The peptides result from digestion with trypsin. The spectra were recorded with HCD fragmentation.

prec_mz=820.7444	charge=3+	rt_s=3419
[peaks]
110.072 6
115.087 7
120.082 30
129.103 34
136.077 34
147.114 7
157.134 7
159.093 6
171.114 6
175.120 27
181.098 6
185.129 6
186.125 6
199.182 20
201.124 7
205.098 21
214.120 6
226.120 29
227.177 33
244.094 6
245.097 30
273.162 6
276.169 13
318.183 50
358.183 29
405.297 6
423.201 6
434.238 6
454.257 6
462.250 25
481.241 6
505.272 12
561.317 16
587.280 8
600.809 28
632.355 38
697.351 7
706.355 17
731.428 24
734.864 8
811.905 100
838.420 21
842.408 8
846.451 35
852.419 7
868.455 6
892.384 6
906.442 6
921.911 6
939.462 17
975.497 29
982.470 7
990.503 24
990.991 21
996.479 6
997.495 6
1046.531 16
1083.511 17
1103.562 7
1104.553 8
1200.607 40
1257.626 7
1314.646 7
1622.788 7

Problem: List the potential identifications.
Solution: GFIYPM(ox)LPGGPGGPGAEDVAVWTR
Certainty: 0.99

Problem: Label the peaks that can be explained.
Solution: {"imm F": 120.082, "imm Y": 136.077, "imm W": 159.093, "int. VA": 171.114, "y1": 175.120, "b2": 205.098, "int. PGA": 226.120, "int. PM(ox)": 245.097, "y2": 276.169, "b3": 318.183, "int. PM(ox)L": 358.183, "int. PGGPGG": 423.201, "y3": 462.250, "b4": 481.241, "y4": 561.317, "y11++": 600.809, "y5": 632.355, "y14-H2O++": 697.351, "y14++": 706.355, "y6": 731.428, "y15++": 734.864, "y17++": 811.905, "b7": 838.420, "y7": 846.451, "y18++": 868.455, "y8": 975.497, "y20++": 990.503, "y9": 1046.531, "y10": 1103.562, "y11": 1200.607, "y12": 1257.626, "y13": 1314.646, "y17": 1622.788}

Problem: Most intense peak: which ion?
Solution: For m/z 811.905, the assignment is y17++: the last 17 residues (PGGPGGPGAEDVAVWTR), charge 2+.

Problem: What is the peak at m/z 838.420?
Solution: That peak, m/z 838.420, is b7: the first 7 residues (GFIYPML), charge 1+.